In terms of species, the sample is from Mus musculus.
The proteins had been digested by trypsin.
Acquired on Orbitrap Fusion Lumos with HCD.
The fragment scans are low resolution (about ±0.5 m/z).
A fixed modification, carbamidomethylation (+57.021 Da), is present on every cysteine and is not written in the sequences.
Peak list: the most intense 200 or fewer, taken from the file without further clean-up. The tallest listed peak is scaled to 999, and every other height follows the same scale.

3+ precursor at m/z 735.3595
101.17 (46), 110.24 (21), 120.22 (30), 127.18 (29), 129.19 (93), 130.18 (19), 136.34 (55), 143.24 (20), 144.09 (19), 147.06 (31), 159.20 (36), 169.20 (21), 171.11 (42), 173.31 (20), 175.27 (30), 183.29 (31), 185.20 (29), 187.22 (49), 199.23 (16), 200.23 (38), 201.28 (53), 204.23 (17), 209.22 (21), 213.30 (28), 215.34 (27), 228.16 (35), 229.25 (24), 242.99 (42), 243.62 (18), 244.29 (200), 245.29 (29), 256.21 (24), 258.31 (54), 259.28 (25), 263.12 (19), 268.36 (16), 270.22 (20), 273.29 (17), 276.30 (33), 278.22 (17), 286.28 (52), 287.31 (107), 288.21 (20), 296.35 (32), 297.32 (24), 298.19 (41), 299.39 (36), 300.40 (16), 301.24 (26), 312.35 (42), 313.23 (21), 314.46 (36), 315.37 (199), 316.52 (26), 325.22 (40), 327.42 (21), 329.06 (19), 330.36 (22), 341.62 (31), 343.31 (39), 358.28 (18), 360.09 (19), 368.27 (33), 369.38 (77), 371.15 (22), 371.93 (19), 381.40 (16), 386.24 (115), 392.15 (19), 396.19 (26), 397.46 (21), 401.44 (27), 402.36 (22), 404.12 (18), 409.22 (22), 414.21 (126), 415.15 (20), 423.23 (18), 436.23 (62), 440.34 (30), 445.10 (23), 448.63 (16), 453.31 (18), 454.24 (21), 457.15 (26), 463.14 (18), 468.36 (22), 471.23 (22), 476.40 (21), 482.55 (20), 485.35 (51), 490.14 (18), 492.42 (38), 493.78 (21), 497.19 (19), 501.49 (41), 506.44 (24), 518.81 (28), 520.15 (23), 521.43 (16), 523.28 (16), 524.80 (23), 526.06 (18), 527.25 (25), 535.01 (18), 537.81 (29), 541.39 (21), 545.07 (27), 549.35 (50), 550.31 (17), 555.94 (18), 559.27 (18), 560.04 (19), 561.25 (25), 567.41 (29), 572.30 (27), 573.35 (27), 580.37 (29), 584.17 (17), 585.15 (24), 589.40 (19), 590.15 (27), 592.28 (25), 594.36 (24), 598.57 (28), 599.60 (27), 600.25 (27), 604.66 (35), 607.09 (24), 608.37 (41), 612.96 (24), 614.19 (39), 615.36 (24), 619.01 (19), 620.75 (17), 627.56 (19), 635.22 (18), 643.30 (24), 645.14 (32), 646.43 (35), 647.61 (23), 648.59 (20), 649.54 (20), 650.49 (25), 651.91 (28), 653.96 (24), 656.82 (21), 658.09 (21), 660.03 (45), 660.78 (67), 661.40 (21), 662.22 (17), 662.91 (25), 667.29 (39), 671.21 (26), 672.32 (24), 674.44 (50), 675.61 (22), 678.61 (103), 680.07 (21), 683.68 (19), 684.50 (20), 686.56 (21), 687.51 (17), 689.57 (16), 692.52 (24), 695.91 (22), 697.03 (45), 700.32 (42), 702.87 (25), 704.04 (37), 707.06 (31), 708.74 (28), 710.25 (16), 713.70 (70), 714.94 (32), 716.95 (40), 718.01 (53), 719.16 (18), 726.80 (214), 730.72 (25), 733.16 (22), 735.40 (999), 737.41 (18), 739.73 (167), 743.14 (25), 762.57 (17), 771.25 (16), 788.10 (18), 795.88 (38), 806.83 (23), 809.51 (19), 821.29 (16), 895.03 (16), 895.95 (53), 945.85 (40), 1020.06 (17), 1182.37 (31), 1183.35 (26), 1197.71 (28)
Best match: GADAVAQISAHYGGVQEICTR as its M+1 isotope
ID confidence: 40%
Also possible: GADAVAQISAHYGGVQ[Deamidated]EICTR - 30%; GADAVAQ[Deamidated]ISAHYGGVQEICTR - 10%; none of these - 20%
Ion assignments (best match): 110.24: H immonium; 129.19: b2; 136.34: Y immonium; 175.27: y1; 244.29: b3; 276.30: y2; 315.37: b4; 414.21: b5; 415.15: b5 isotope; 436.23: y3; 485.35: b6; 549.35: y4; 550.31: y4 isotope; 660.78: y11^2+; 678.61: y5; 739.73: y13^2+